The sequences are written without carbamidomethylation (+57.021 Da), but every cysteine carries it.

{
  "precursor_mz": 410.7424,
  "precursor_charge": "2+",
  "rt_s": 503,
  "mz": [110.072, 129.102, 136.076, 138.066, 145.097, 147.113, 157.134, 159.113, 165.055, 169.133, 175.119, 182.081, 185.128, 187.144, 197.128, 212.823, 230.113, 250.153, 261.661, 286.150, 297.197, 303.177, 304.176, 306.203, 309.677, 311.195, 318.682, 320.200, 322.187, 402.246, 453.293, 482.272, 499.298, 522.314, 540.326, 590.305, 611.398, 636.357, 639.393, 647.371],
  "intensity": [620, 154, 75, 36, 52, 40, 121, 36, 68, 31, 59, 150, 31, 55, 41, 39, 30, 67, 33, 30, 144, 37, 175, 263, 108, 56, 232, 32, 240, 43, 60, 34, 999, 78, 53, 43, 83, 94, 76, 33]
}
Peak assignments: 499.298 is y5, 110.072 is Imm-H, 322.187 is b3, 318.682 is y6^2+, 304.176 is b3-H2O, 157.134 is a2, 636.357 is y6, 250.153 is y5^2+, 175.119 is y1, 402.246 is y4, 197.128 is int(PV), 303.177 is y3, 482.272 is y5-NH3, 169.133 is int(PV-CO), 185.128 is b2, 286.150 is y3-NH3
Candidate: AIHPVAGR
P(correct): 99%
Could also be: nothing close
Modifications: none; Formula: C36H61N13O9; Calculated monoisotopic mass: 819.4715 Da; Precursor error: -1.6 ppm; Share of listed intensity explained: 61%; Backbone bonds with an ion: 5 of 7; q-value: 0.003; Specificity: one end was not made by the enzyme; Residues the ladder does not order: A1-I2, A6-G7

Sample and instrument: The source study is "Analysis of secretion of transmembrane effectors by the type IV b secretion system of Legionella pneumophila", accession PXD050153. This sample is of Legionella pneumophila origin. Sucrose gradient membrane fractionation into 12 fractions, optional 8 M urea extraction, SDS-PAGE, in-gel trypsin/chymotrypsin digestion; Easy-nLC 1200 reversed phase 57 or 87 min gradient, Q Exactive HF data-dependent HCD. The digestion used trypsin. Fragmentation technique: HCD.